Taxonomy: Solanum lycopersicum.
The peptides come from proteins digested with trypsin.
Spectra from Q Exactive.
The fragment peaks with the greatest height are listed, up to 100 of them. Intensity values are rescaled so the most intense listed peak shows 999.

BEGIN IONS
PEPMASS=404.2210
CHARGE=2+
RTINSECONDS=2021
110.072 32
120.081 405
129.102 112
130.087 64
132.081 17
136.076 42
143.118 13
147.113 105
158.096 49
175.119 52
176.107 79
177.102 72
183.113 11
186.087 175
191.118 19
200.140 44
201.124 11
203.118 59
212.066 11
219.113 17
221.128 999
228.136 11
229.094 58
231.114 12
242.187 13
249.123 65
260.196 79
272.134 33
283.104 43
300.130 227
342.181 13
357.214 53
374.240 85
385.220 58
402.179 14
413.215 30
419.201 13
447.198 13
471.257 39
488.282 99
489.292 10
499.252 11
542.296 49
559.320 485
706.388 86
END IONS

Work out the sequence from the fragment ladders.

Precursor: m/z 404.2210; charge: 2+; neutral mass: 806.427 Da.

We read the y series from the C-terminus, starting from water plus a proton (19.018):
y1 147.113: +128.095 = K
y2 260.196: +113.083 = L/I
y3 374.240: +114.044 = N
y4 488.282: +114.042 = N
y5 559.320: +71.038 = A
y6 706.388: +147.068 = F
Delta (MH+ - last y): 101.05 = T

matched_peptide = TFANNLK; calculated_mass = 806.429 Da. Telling L from I takes more than these masses.

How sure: near certain
Fragment annotation:
147.113,y1
260.196,y2
374.240,y3
488.282,y4
559.320,y5
706.388,y6
249.123,b2
129.102,y1-H2O
130.087,y1-NH3
242.187,y2-H2O
357.214,y3-NH3
471.257,y4-NH3
542.296,y5-NH3
231.114,b2-H2O
221.128,a2
186.087,internal AN
191.118,internal FA-CO
200.140,internal NL-CO
219.113,internal FA
228.136,internal NL
229.094,internal NN
300.130,internal ANN
413.215,internal ANNL
447.198,internal FANN
120.081,immonium F